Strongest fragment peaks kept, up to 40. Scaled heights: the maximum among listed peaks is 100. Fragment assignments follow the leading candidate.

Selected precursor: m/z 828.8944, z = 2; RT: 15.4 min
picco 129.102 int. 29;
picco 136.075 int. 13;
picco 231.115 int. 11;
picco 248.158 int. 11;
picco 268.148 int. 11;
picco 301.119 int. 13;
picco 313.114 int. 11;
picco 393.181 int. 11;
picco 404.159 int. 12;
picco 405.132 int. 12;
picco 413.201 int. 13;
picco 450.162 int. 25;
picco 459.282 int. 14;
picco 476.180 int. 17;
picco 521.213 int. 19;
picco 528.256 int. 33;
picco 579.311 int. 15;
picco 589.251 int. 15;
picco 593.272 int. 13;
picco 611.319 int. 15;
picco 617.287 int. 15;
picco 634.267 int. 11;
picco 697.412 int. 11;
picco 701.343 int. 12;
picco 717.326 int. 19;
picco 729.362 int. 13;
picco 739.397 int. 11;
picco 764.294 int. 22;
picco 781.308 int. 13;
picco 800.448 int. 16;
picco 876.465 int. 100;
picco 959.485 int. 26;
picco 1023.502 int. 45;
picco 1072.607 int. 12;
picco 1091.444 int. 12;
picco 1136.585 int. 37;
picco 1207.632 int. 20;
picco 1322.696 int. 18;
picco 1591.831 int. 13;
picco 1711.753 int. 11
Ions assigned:
* 248.158 = y2 +KT
* 579.311 = y5 +TET
* 876.465 = y8 +PSL
* 1023.502 = y9 +M[Oxidation]
* 1136.585 = y10 +L
* 1207.632 = y11 +A
* 1322.696 = y12 +D
* 450.162 = b4
* 521.213 = b5 +A
* 634.267 = b6 +L
* 781.308 = b7 +M[Oxidation]
* 717.326 = b7-CH4SO
* 764.294 = b7-NH3
* 301.119 = NDA internal
* 136.075 = Imm-Y
Peptide: YGNDALM[Oxidation]PSLTETKT (prob. 0.99)
Modified residues: oxidation on M7; Chemical formula: C70H113N17O27S; Bond coverage: 7 of 14; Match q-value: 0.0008; From protein: Amyloid-beta precursor protein (APP, P05067); Position in protein: 588-602; Taxon: Homo sapiens; Order taken from the database: Y1-N3, P8-L10, T11-T13, K14-T15

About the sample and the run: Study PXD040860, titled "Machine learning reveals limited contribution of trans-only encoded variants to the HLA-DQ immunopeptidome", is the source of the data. The biological material was derived from Homo sapiens. Recorded for this sample: run type: fraction series; strain: IHW09031; material: HLA-homozygous B lymphoblastoid cells; medium: RPMI with 15% fetal bovine serum and sodium pyruvate; extract: HLA-DQ-bound peptides (SPVL3 antibody affinity eluate); fraction: RP-HPLC fraction 21. No protease was used to prepare these peptides. Spectrometer: TripleTOF 5600.